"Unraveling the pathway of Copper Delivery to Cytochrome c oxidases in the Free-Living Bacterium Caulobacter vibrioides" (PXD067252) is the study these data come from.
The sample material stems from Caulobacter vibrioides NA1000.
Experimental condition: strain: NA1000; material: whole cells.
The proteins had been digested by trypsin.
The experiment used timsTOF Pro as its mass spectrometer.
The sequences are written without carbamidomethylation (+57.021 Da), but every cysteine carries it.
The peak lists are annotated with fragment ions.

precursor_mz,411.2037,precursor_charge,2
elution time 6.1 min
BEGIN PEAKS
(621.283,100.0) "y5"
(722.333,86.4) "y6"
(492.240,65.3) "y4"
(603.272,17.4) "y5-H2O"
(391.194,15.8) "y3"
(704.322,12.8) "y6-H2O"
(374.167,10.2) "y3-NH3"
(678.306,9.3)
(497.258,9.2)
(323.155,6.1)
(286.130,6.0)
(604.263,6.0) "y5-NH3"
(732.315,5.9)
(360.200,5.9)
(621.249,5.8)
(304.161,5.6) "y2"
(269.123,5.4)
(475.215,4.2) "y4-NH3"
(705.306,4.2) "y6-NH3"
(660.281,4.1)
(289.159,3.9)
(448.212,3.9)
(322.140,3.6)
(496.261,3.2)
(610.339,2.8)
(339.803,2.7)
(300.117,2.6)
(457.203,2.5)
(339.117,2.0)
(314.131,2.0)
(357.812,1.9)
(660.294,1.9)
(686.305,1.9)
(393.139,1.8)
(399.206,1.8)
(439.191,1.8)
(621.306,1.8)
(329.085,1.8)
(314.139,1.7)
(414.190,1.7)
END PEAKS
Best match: VTETSER
P(correct): 99%
Other candidates: none close
Elemental formula: C32H56N10O15
Theoretical neutral mass: 820.3927 Da
Error: +0.2 ppm
Matched intensity: 76%
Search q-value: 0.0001
Precursor neutral mass: 820.393 Da
Order taken from the database: E6-R7